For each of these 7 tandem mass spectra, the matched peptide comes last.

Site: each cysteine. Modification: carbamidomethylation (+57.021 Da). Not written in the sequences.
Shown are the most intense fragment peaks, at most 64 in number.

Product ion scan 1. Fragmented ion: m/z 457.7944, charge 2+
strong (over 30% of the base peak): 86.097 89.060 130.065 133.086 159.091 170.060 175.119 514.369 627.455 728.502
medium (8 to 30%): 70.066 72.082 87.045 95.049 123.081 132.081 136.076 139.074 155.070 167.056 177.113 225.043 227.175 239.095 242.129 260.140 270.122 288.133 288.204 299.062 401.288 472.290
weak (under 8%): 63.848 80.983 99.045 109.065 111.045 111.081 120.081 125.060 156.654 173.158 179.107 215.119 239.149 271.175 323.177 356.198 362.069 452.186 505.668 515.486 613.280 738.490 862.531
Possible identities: {"WTLLILR": "confident"}
Precursor mass error: -0.7 ppm
Backbone bonds with an ion: 6 of 6
Interpreted peaks:
m/z 86.097: imm L/I
m/z 159.091: imm W
m/z 175.119: y1
m/z 227.175: LL internal
m/z 260.140: a2
m/z 270.122: b2-18
m/z 271.175: y2-17
m/z 288.133: b2
m/z 288.204: y2
m/z 401.288: y3
m/z 514.369: y4
m/z 627.455: y5
m/z 728.502: y6

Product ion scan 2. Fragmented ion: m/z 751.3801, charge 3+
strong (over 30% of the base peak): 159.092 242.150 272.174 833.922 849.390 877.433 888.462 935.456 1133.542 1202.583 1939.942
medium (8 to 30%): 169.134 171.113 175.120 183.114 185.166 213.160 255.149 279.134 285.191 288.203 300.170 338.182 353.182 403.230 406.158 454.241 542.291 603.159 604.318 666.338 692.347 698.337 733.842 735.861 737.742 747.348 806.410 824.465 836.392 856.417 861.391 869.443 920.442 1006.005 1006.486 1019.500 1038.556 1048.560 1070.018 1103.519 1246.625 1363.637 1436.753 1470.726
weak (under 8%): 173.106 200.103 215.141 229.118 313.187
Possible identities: {"LGAAWSPVSHLNAVCNSAELR": "confident"}
Precursor mass error: +0.7 ppm
Backbone bonds with an ion: 14 of 20
Interpreted peaks:
m/z 159.092: imm W
m/z 171.113: b2
m/z 175.120: y1
m/z 200.103: GAA internal
m/z 242.150: b3
m/z 285.191: a4
m/z 288.203: y2
m/z 313.187: b4
m/z 338.182: SHL internal
m/z 692.347: y12(2+)
m/z 735.861: y13(2+)
m/z 833.922: y15(2+)
m/z 849.390: y7
m/z 869.443: b9
m/z 877.433: y16(2+)
m/z 1006.005: y18(2+)
m/z 1019.500: y9
m/z 1070.018: y20(2+)
m/z 1133.542: y10
m/z 1246.625: y11
m/z 1470.726: y13
m/z 1939.942: y17

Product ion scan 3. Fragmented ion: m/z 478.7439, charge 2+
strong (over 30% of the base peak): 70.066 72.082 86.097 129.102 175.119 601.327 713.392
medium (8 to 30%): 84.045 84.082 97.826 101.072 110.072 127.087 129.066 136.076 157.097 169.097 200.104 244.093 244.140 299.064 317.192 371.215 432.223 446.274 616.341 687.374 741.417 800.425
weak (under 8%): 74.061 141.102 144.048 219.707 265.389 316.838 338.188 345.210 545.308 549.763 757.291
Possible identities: {"AGDPALDAAR": "confident"}
Precursor mass error: +1.0 ppm
Backbone bonds with an ion: 7 of 9
Interpreted peaks:
m/z 70.066: imm P
m/z 86.097: imm L/I
m/z 101.072: a2
m/z 129.066: b2
m/z 141.102: PA-28 internal
m/z 169.097: PA internal
m/z 175.119: y1
m/z 244.093: b3
m/z 317.192: y3
m/z 432.223: y4
m/z 545.308: y5
m/z 616.341: y6
m/z 713.392: y7

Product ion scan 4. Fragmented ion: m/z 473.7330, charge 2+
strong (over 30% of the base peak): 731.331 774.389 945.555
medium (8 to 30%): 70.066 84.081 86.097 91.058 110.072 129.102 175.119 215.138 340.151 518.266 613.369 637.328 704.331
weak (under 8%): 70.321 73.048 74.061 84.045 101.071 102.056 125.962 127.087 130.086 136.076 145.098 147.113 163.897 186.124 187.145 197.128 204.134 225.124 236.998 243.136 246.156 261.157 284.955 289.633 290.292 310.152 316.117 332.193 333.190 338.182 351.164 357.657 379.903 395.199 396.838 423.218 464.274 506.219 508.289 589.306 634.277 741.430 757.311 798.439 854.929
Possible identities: {"ELDAGQSAR": "confident"}
Precursor mass error: -0.1 ppm
Backbone bonds with an ion: 6 of 8
Source protein: C4-dicarboxylate transport transcriptional regulatory protein DctD (dctD, Q9HU19)
Interpreted peaks:
m/z 84.045: imm E-18
m/z 86.097: imm L/I
m/z 101.071: imm Q
m/z 102.056: a1
m/z 175.119: y1
m/z 215.138: a2
m/z 225.124: b2-18
m/z 243.136: b2
m/z 246.156: y2
m/z 333.190: y3
m/z 340.151: b3-18
m/z 518.266: y5
m/z 589.306: y6
m/z 704.331: y7

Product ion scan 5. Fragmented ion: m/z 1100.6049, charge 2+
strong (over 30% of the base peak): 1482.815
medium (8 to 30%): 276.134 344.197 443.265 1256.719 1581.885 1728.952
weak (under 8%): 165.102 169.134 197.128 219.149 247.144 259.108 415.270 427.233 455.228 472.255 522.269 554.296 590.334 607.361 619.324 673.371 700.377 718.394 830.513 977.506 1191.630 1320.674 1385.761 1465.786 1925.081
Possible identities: {"FQPVFVPEPTVEQTISILR": "probable"}
Precursor mass error: +0.6 ppm
Backbone bonds with an ion: 7 of 18
Interpreted peaks:
m/z 169.134: PV-28 internal
m/z 197.128: PV internal
m/z 219.149: VF-28 internal
m/z 247.144: VF internal
m/z 259.108: b2-17
m/z 276.134: b2
m/z 344.197: PVF internal
m/z 443.265: PVFV internal
m/z 455.228: b4-17
m/z 472.255: b4
m/z 619.324: b5
m/z 700.377: b6-18
m/z 718.394: b6
m/z 830.513: y7
m/z 1256.719: y11
m/z 1385.761: y12
m/z 1465.786: y13-17
m/z 1482.815: y13
m/z 1581.885: y14
m/z 1728.952: y15
m/z 1925.081: y17

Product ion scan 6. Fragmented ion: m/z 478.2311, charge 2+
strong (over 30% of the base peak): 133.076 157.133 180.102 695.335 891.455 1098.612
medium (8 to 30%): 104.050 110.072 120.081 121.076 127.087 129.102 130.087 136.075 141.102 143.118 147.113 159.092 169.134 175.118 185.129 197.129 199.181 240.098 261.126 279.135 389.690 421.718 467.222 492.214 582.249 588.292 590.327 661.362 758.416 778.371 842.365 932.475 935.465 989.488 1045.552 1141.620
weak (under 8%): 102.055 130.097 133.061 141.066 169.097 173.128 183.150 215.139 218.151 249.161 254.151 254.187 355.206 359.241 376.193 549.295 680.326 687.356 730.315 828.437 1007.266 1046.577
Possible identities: {"LM(ox)LDYER": "confident"}
Precursor mass error: -0.4 ppm
Backbone bonds with an ion: 5 of 6
Interpreted peaks:
m/z 102.055: imm E
m/z 104.050: imm M
m/z 136.075: imm Y
m/z 175.118: y1
m/z 197.129: b2-64
m/z 261.126: b2
m/z 467.222: y3
m/z 582.249: y4
m/z 695.335: y5
m/z 778.371: y6-64
m/z 842.365: y6

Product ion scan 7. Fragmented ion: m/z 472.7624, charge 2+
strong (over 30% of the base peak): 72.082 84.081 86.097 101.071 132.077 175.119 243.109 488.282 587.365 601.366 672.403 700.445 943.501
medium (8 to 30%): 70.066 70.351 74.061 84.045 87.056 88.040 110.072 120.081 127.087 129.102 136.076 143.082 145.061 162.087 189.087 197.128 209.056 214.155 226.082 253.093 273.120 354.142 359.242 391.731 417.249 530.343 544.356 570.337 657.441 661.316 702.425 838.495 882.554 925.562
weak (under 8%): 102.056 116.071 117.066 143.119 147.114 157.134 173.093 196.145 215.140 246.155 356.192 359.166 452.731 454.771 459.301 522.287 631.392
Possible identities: {"SGQALAIER": "confident"}
Precursor mass error: +1.6 ppm
Backbone bonds with an ion: 6 of 8
Interpreted peaks:
m/z 84.045: imm E-18
m/z 86.097: imm L/I
m/z 101.071: imm Q
m/z 102.056: imm E
m/z 117.066: a2
m/z 145.061: b2
m/z 175.119: y1
m/z 273.120: b3
m/z 391.731: y7-18(2+)
m/z 417.249: y3
m/z 488.282: y4
m/z 601.366: y5
m/z 672.403: y6

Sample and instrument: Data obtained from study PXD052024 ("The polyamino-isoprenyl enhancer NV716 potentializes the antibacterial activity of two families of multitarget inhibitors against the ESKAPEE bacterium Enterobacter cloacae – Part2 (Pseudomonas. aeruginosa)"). The sample analysed here came from Pseudomonas aeruginosa BWHPSA046. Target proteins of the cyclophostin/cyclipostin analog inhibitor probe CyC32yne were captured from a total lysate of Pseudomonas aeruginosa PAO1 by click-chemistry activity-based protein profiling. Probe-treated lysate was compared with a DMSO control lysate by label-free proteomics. Protease used: trypsin. Recorded on Q Exactive Plus. Fragment peaks have been charge-reduced to 1+ wherever their charge could be determined.